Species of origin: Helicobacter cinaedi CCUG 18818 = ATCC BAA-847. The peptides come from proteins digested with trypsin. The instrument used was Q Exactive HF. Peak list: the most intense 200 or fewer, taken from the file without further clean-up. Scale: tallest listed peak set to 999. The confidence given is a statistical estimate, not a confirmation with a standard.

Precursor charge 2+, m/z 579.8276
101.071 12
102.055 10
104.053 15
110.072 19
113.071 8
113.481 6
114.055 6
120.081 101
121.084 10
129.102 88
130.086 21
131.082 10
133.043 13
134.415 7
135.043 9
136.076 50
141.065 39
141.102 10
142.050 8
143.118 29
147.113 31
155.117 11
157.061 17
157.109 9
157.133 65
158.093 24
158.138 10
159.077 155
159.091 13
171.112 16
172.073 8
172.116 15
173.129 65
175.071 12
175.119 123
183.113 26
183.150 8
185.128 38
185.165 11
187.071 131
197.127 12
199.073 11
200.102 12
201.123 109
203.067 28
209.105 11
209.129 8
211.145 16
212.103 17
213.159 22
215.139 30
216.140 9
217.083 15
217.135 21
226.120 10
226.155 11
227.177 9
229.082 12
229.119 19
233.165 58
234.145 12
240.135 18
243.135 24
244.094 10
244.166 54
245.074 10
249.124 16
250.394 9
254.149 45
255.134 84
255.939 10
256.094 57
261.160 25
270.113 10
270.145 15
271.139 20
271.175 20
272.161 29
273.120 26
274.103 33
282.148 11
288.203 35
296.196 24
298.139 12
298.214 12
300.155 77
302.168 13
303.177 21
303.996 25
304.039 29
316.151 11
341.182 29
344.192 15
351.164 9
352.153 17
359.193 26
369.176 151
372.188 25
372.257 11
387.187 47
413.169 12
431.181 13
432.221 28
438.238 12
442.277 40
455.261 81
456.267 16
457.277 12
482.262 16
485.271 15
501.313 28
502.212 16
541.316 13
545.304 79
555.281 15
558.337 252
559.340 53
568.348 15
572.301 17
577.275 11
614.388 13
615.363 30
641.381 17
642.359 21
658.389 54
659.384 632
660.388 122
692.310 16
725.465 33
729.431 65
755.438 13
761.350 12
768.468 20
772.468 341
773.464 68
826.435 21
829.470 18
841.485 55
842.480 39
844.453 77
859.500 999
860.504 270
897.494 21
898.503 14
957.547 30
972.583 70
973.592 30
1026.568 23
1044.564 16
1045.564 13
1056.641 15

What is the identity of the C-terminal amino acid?
R, that is, arginine.

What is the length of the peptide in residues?
11 amino acid residues.

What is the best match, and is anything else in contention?
N[Deamidated]AISITGNVLR
Match confidence: 99%
Other contenders: none in contention

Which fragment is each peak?
y1-H2O at 157.11 | internal AI-CO at 157.13 | y1-NH3 at 158.09 | internal AI-CO iso1 at 158.14 | a2 at 159.08 | internal GN at 172.07 | internal IS-CO at 173.13 | y1 at 175.12 | internal IS-H2O at 183.11 | internal AI at 185.13 | internal VL-CO at 185.17 | b2 at 187.07 | internal IT-H2O at 197.13 | internal IS at 201.12 | internal VL at 213.16 | internal IT at 215.14 | internal IT iso1 at 216.14 | internal GNV at 271.14 | y2-NH3 at 271.18 | a3 at 272.16 | internal TGN at 273.12 | b3-H2O at 282.15 | y2 at 288.20 | b3 at 300.16 | a4 at 359.19 | b4-H2O at 369.18 | internal TGNV at 372.19 | b4 at 387.19 | b5-H2O at 482.26 | y4 at 501.31 | y5 at 558.34 | y5 iso1 at 559.34 | y6-NH3 at 642.36 | y6 at 659.38 | y6 iso1 at 660.39 | y7-NH3 at 755.44 | y7 at 772.47 | y8-H2O at 841.49 | y8-H2O iso1 at 842.48 | y8 at 859.50 | y8 iso1 at 860.50 | y9 at 972.58 | y9 iso1 at 973.59

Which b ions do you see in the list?
b2, b3 and b4.